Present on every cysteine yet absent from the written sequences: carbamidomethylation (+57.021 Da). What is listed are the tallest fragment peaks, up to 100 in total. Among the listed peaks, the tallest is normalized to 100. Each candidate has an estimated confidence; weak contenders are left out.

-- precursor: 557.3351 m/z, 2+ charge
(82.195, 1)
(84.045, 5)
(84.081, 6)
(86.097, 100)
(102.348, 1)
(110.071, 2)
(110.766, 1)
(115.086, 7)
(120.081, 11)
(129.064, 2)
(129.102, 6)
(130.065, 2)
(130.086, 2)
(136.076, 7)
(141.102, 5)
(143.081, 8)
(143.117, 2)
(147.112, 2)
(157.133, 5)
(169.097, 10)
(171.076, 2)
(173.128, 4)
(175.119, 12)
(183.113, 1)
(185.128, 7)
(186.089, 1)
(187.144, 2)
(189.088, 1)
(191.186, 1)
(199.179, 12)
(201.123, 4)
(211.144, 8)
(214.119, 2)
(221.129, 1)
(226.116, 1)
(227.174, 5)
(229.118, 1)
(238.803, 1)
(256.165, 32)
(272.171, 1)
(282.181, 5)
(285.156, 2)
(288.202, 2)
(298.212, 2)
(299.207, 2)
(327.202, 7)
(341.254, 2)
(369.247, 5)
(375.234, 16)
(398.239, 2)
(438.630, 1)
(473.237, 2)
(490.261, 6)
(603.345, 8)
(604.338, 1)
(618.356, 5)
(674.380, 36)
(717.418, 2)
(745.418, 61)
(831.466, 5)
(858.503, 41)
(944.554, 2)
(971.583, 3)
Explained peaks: [(175.119, "y1"), (288.202, "y2"), (375.234, "y3"), (490.261, "y4"), (603.345, "y5"), (674.380, "y6"), (745.418, "y7"), (858.503, "y8"), (971.583, "y9"), (143.081, "b2"), (256.165, "b3"), (369.247, "b4"), (473.237, "y4-NH3"), (115.086, "a2"), (341.254, "a4"), (157.133, "internal AI-CO"), (173.128, "internal SL-CO"), (183.113, "internal SL-H2O"), (185.128, "internal AI"), (199.179, "internal IL-CO"), (201.123, "internal SL"), (227.174, "internal IL"), (229.118, "internal ID"), (298.212, "internal AIL"), (86.097, "imm. L/I")]
Top hit: AAILAAIDSLR (firm)
Monoisotopic mass: 1112.6554 Da
Precursor error: +0.3 ppm
Bond coverage: 9 of 10
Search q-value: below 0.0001
Observed mass: 1112.656 Da
Order not shown by the fragments: none

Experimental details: The sample analysed here came from Mytilus edulis. Sample conditions: material: digestive gland mitochondria; extract: phosphoprotein enrichment; treatment: normoxic control. The sample was digested using trypsin. The mass spectrometer used for acquisition was Q Exactive.